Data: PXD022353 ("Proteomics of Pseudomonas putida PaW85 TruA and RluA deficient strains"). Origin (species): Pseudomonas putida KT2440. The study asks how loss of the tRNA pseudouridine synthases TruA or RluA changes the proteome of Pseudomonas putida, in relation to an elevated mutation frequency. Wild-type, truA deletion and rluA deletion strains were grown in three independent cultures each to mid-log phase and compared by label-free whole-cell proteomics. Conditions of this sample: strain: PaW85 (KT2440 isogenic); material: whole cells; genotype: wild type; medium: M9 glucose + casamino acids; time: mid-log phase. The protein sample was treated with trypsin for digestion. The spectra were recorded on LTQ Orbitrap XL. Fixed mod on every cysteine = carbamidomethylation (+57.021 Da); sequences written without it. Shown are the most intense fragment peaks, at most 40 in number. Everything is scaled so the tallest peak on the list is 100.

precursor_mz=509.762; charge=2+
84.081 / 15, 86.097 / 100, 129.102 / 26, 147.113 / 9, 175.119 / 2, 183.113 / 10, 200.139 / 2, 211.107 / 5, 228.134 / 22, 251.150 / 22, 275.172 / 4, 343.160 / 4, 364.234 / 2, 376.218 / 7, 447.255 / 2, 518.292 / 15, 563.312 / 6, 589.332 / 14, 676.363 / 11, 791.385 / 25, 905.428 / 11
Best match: LNDSAAATQK
Probability correct: 99%
Molecular formula: C41H71N13O17; Intensity explained: 87%; Backbone bonds with an ion: 9 of 9; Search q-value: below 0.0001; Taxon: Pseudomonas putida; Measured neutral mass: 1017.509 Da
Annotated peaks:
mz,ion
147.11,y1
275.17,y2
376.22,y3
447.26,y4
518.29,y5
589.33,y6
676.36,y7
791.39,y8
905.43,y9
228.13,b2
343.16,b3
129.10,y1-H2O
211.11,b2-NH3
200.14,a2
84.08,imm. K-NH3
86.10,imm. L/I